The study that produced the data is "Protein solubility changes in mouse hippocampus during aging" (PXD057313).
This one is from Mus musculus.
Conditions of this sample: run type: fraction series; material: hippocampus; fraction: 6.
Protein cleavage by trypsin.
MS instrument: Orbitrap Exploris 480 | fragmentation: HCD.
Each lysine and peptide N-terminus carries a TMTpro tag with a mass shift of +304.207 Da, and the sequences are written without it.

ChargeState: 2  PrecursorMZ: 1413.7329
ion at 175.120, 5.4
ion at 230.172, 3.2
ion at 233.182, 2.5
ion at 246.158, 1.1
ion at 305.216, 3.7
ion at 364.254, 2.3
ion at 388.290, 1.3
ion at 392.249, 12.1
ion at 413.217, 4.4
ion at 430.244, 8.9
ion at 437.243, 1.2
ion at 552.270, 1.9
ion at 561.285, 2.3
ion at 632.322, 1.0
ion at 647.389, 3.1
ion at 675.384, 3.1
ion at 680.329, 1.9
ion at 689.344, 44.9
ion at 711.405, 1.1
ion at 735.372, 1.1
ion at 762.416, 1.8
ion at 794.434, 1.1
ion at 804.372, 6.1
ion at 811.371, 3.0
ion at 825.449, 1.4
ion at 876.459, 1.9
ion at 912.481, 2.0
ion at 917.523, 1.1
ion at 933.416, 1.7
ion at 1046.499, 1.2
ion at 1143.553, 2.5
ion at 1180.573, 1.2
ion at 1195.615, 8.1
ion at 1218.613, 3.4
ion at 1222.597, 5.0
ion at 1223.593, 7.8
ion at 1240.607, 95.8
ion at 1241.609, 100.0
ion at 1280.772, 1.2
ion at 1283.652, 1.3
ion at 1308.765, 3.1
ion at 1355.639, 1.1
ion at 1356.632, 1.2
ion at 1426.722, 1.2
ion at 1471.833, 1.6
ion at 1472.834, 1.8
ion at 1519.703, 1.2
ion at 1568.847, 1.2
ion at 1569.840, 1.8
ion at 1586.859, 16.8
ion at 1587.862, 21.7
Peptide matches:
- SPWSNKYDPPLEDGAMPSAR	99%
Calculated mass: 2825.4304 Da; Intensity explained: 90%; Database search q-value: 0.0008; Protein: F-actin-capping protein subunit beta (Capzb, P47757); Location: 73-92
Peak assignments:
175.120  y1
246.158  y2
430.244  y4
561.285  y5
632.322  y6
689.344  y7
804.372  y8
933.416  y9
1046.499  y10
1143.553  y11
1240.607  y12
1355.639  y13
392.249  b1
675.384  b3
762.416  b4
876.459  b5
1308.765  b6
1471.833  b7
1586.859  b8
413.217  y4-NH3
1222.597  y12-H2O
1568.847  b8-H2O
1569.840  b8-NH3
364.254  a1
647.389  a3
1280.772  a6
437.243  int. PPLE
552.270  int. PPLED
711.405  int. KYD
825.449  int. NKYD
917.523  int. PWSNK
305.216  whole tag
1241.609  y12 isotope
1356.632  y13 isotope
1472.834  b7 isotope
1587.862  b8 isotope